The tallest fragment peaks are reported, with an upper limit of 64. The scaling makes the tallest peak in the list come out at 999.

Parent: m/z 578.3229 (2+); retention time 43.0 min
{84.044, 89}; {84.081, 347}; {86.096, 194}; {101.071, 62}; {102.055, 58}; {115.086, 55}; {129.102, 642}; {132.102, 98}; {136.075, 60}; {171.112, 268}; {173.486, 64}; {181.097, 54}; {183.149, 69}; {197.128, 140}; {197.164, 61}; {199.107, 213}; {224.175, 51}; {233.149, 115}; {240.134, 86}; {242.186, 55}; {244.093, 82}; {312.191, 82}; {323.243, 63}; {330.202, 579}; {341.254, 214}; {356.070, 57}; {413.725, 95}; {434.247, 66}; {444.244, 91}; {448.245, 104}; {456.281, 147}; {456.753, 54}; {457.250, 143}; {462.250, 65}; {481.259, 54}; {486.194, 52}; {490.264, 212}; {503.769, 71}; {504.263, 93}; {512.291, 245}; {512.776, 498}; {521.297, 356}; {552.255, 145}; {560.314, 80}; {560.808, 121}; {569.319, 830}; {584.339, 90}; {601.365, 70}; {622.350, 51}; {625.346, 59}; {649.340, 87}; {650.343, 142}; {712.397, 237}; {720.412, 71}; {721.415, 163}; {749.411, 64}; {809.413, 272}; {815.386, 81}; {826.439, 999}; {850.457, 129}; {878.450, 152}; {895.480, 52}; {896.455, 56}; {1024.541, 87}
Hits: {"KLVDQQNPTL": 0.99}
PTMs: none
Chemical formula: C50H86N14O17
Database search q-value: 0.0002
Protein match: Zinc finger protein 449 (ZNF449, Q6P9G9)
Protein positions: 286-295
Taxon: Homo sapiens
Observed mass: 1154.631 Da
Annotated peaks: [(84.044, "immonium Q-NH3"), (84.081, "immonium K-NH3"), (86.096, "immonium L/I"), (101.071, "immonium Q"), (132.102, "y1"), (171.112, "PT-CO internal"), (181.097, "PT-H2O internal"), (199.107, "PT internal"), (224.175, "b2-H2O"), (233.149, "y2"), (242.186, "b2"), (244.093, "DQ internal"), (312.191, "y3-H2O"), (323.243, "b3-H2O"), (330.202, "y3"), (341.254, "b3"), (413.725, "b7++"), (444.244, "y4"), (456.281, "b4"), (462.250, "b8++"), (486.194, "DQQN internal"), (503.769, "b9-H2O++"), (504.263, "b9-NH3++"), (512.776, "b9++"), (569.319, "prec-H2O++"), (584.339, "b5"), (712.397, "b6"), (809.413, "b7-NH3"), (815.386, "y7"), (826.439, "b7"), (1024.541, "b9")]

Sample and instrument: The sample material stems from Homo sapiens. Recorded for this sample: run type: fraction series; strain: SK-N-MC expressing HLA-A*02:01; material: cells; health: Ewing sarcoma; treatment: interferon gamma; dose: 100 IU/mL; time: 24 h; extract: HLA class I peptides (bb7.2 immunoprecipitation); fraction: 4. Protease: none. Measured on Orbitrap Fusion (HCD).